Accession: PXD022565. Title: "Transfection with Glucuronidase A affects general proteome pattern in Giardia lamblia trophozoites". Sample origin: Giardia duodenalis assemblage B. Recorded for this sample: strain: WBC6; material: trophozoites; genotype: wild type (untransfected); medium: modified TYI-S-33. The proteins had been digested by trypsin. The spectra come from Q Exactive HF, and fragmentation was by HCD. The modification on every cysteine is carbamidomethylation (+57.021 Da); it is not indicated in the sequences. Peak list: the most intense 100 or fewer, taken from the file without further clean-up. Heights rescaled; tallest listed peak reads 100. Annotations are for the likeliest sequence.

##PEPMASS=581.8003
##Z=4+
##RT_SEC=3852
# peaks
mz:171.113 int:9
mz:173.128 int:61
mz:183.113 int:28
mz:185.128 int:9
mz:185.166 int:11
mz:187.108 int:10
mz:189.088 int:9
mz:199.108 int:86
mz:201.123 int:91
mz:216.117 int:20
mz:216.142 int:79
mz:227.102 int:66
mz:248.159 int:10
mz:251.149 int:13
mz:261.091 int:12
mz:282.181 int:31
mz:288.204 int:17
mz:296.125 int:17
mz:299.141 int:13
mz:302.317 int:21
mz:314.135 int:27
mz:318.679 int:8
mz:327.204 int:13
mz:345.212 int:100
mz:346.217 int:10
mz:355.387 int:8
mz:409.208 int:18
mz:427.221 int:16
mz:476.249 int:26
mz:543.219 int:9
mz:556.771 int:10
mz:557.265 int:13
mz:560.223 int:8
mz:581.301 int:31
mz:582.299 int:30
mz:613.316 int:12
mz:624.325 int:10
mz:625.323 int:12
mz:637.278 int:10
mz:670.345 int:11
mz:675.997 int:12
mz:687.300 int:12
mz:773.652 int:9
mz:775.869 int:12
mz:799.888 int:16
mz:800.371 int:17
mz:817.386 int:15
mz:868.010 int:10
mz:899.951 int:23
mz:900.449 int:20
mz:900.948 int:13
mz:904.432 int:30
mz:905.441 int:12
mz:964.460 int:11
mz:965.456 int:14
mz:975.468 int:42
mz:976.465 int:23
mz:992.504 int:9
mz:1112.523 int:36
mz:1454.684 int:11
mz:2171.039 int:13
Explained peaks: 171.113: int PT-CO; 173.128: a2+; 183.113: b2-H2O+; 187.108: int SV; 199.108: int PT; 201.123: b2+; 227.102: int PE; 248.159: y2+; 251.149: int LH; 261.091: int ME; 282.181: b3-H2O+; 296.125: int PES-H2O; 314.135: int PES; 327.204: y3-H2O+; 345.212: y3+; 346.217: y3+ 13C; 409.208: y7++; 476.249: y4+; 556.771: y10++; 613.316: b6+; 687.300: int PESIME; 799.888: y14++; 800.371: y7-NH3+; 899.951: y16++; 900.449: y16++ 13C; 900.948: y16++ 13C2; 904.432: y8+; 905.441: y8+ 13C; 964.460: y17++; 975.468: y9+; 976.465: y9+ 13C; 1112.523: y10+
Proposed peptide: LSVPESIMELLHASGFHMPTK
Certainty: very strong
Mods: none
Formula: C104H166N26O30S2
Mass error: +0.7 ppm
Intensity explained: 67%
Neutral mass: 2323.172 Da
Order not fixed by the main ion series: L1-S2, V3-P4, M8-L11, G15-H17, T20-K21